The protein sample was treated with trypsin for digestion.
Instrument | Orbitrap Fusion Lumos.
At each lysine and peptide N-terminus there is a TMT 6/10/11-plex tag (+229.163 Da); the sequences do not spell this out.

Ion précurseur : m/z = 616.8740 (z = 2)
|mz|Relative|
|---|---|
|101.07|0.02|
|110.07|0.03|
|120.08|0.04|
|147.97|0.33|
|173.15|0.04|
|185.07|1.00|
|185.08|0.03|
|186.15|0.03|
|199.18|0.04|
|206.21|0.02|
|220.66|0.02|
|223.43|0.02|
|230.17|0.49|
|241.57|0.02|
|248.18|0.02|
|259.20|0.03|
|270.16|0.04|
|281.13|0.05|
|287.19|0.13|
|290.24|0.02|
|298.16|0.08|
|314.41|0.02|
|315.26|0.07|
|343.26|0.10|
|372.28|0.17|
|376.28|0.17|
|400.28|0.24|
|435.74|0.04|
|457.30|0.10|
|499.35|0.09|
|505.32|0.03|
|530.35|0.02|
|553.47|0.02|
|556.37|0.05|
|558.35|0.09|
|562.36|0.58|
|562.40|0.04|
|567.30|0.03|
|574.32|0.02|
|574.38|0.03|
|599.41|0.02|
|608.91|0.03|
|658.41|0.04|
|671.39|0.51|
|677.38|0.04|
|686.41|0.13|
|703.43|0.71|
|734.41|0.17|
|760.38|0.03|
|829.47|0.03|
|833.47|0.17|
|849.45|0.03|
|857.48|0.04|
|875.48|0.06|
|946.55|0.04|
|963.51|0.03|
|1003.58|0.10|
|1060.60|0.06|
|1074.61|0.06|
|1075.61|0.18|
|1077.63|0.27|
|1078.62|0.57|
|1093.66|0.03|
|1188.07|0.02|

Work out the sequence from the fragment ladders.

Precursor m/z = 616.8740, charge = 2+, neutral mass = 1231.733 Da.

y ladder, read from the C-terminal end, beginning with water plus a proton (19.018):
y1 376.28: +357.26 = K(+229.16)
y2 562.36: +186.08 = W
y3 677.38: +115.02 = D
y4 734.41: +57.03 = G
y5 833.47: +99.06 = V
y6 946.55: +113.08 = L/I
Spacing between the final y ion and MH+: 286.19 = G with the terminal +229.16

b series from the N-terminal end, starting value H+ (1.007):
b1 287.19: +286.18 = G with the terminal +229.16
b2 400.28: +113.09 = L/I
b3 499.35: +99.07 = V
b4 556.37: +57.02 = G
b5 671.39: +115.02 = D
b6 857.48: +186.09 = W
From the final b ion to the full peptide (MH+, water subtracted): 357.25 = K(+229.16)

Record: peptide GIVGDWK, matched; mass 1231.733 Da, calculated. The masses do not tell L from I, so that choice is not read from the ladders.

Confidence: 0.99
Labelled peaks: 230.17 whole tag; 259.20 a1; 287.19 b1; 372.28 a2; 376.28 y1; 400.28 b2; 499.35 b3; 556.37 b4; 562.36 y2; 671.39 b5; 677.38 y3; 734.41 y4; 833.47 y5; 857.48 b6; 946.55 y6